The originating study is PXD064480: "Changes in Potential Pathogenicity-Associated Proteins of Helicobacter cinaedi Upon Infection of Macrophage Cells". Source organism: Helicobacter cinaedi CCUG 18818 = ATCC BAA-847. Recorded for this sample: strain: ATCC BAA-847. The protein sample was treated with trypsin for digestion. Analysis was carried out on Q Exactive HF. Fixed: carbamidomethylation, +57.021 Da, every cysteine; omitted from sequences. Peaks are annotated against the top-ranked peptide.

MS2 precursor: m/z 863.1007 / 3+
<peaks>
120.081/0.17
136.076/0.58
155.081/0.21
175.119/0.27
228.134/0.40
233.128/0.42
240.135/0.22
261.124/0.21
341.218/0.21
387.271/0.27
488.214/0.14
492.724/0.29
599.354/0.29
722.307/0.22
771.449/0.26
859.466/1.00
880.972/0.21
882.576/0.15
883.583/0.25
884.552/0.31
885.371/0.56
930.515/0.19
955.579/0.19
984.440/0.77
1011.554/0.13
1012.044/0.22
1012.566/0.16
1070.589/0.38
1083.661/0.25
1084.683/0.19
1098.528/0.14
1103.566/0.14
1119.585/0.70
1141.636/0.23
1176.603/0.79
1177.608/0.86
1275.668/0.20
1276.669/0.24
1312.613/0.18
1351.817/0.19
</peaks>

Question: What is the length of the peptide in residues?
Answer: Residue count: 23.

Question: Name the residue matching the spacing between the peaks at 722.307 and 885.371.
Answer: The peaks are 163.064 apart, matching tyrosine (Y) with residue mass 163.063.

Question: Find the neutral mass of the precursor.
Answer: The neutral mass is 2586.280 Da, from (m/z − 1.00728) × 3.

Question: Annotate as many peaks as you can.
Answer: 120.081 imm F, 136.076 imm Y, 155.081 internal-GP, 175.119 y1, 228.134 internal-AVG, 233.128 internal-PY-CO, 261.124 internal-PY, 387.271 y3, 488.214 b4, 492.724 b8++, 599.354 y5, 722.307 b6, 859.466 y7, 885.371 b7, 984.440 b8, 1119.585 y9, 1176.603 y10, 1177.608 y10 iso1, 1275.668 y11, 1276.669 y11 iso1, 1312.613 b12

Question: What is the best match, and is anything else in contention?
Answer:
- RSEDSFYVLGSAVGPYPYPDLVR, 99%

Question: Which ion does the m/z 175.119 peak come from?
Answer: m/z 175.119: y1, the last residue (R), charge 1+.

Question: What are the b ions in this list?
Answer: b4, b6, b7, b8 and b12.

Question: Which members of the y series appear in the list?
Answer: y1, y3, y5, y7, y9, y10 and y11.